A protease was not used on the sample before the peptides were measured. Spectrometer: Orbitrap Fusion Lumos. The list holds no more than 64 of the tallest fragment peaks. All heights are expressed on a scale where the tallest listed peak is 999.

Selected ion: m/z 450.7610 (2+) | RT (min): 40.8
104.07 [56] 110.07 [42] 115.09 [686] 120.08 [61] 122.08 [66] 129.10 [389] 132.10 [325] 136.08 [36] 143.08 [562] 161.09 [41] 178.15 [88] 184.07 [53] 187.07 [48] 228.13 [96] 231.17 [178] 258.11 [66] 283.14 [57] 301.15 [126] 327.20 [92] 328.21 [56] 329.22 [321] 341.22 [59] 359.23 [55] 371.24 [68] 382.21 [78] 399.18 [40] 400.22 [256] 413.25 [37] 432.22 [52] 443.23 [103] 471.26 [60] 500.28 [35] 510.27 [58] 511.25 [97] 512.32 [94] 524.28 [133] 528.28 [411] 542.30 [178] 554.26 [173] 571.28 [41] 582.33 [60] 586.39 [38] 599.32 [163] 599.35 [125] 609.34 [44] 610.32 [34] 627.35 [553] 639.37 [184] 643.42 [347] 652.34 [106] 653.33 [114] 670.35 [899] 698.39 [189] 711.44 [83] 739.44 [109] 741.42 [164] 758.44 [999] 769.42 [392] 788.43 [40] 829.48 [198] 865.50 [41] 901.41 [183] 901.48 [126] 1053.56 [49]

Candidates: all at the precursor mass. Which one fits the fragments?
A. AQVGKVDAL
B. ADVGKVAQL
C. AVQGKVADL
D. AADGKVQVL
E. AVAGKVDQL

AADGKVQVL, labeled D. Matching b and y ions: 4 for A, 5 for B, 3 for C, 13 for D and 3 for E.

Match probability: 0.99
Annotation:
- y7, 758.44
- b7, 670.35
- a2, 115.09
- b2, 143.08
- b8, 769.42
- y6, 643.42
- y1, 132.10
- int(DGKV), 400.22
- y8, 829.48
- y2, 231.17
- b6, 542.30
- y7-NH3, 741.42
- b6-H2O, 524.28
- int(DGK), 301.15
- b7-NH3, 653.33
- b7-H2O, 652.34
- b5, 443.23
- int(VQ), 228.13
- int(VQV), 327.20
- b3, 258.11
- y3-H2O, 341.22
- y3, 359.23
- int(AD), 187.07
- y5, 586.39
- int(GKVQ), 413.25